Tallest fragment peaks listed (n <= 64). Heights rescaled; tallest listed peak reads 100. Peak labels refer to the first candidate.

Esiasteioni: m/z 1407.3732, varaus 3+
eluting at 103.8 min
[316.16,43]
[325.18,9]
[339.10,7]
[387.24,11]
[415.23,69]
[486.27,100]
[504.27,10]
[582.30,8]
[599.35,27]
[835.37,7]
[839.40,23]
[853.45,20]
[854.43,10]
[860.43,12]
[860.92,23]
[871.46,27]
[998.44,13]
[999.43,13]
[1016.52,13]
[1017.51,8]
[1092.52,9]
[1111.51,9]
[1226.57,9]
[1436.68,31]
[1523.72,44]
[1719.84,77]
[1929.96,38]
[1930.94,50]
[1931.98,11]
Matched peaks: 504.27 (y5); 835.37 (y8 +SDE); 998.44 (y9 +Y); 1111.51 (y10 +I); 1226.57 (y11 +D); 1436.68 (y13 +PL); 1523.72 (y14 +S); 1719.84 (y16 +PV); 860.43 (y16++); 1929.96 (y18 +PL); 316.16 (b3 +[Delta:H(2)C(2)]-AAF); 415.23 (b4 +V); 486.27 (b5 +A); 599.35 (b6 +I); 871.46 (b9 +GNT); 853.45 (b9-H2O); 854.43 (b9-NH3); 1016.52 (b10-H2O); 1017.51 (b10-NH3); 387.24 (a4); 325.18 (int PNL); 582.30 (int PNLWA)
Shortlist:
1) [Delta:H(2)C(2)]-AAFVAIGNTYGFLTPNLWAEQPLPVSPLDIYSDEASAQK (confidence 40%)
Neutral mass: 4219.098 Da

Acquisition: Taxonomy: Saccharomyces cerevisiae. IgG affinity purification of protein A-tagged NAT subunits with ribosomes; overnight trypsin digestion; nanoLC C18 50 cm column, 98 min gradient; Q Exactive Plus, positive mode, Top20 data-dependent HCD. The sample: strain: BY4741; material: cells; genotype: ARD1-protein A tagged; treatment: bait Ard1p (NatA); extract: IgG affinity purification of translating ribosomes (sel-TRAP). Digestion was done with trypsin. The data were collected using HCD fragmentation.